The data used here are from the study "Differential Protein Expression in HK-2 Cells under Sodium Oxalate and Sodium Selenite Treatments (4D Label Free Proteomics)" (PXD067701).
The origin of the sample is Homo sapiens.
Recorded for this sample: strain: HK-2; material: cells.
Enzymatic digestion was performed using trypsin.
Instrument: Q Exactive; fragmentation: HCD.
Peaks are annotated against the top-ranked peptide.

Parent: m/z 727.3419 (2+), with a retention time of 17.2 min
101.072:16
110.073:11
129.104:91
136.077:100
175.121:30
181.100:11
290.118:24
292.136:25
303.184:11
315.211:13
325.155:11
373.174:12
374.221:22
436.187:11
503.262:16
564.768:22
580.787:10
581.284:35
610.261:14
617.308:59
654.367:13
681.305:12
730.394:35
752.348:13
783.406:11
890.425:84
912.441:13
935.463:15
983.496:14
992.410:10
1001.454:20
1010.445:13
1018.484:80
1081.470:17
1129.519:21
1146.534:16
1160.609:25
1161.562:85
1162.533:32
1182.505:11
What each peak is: 136.077 imm Y | 890.425 y7 | 1018.484 y8 | 617.308 y5 | 730.394 y6 | 175.121 y1 | 290.118 b3-18 | 564.768 y9-18^2 | 374.221 y3 | 1129.519 y9-17 | 1001.454 y8-17 | 101.072 imm Q | 503.262 y4 | 1146.534 y9 | 303.184 y2 | 436.187 b4
Best hit: GSYQQC[Carbamidomethyl]INEAQR
ID confidence: 0.99
Elemental formula: C58H92N20O22S; Calculated monoisotopic mass: 1452.6416 Da; Matched intensity: 52%; Cleavages seen: 9 of 11; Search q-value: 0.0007; Protein match: Coatomer subunit epsilon (COPE, O14579); Organism: Homo sapiens; Measured neutral mass: 1452.669 Da